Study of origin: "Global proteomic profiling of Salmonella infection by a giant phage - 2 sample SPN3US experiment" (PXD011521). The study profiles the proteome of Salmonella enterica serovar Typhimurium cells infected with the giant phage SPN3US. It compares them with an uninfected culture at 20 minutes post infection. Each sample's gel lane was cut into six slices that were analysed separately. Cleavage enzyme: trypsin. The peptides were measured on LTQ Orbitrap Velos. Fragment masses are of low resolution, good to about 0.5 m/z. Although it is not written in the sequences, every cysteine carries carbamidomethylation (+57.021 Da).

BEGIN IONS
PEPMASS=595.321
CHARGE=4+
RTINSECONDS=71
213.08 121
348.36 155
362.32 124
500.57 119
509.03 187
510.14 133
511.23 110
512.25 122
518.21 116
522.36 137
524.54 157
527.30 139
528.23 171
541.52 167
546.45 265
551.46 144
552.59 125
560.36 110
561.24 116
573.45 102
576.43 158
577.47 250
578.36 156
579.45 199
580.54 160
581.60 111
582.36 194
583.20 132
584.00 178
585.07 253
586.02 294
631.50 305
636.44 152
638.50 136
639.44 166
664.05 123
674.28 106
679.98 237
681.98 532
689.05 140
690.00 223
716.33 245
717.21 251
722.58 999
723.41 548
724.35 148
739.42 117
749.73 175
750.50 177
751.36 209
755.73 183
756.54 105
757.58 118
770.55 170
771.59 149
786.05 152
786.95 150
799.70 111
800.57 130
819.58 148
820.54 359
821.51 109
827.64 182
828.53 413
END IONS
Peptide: LVKPWVGGYTGKDP[Oxidation]LDNIYVK [0.65]
Peak assignments:
mz,ion
828.53,y15++
820.54,b8-NH3
690.00,y12++
751.36,y6
639.44,y11++
636.44,y5
551.46,b10++
522.36,y4
213.08,b2
821.51,b8-NH3 iso1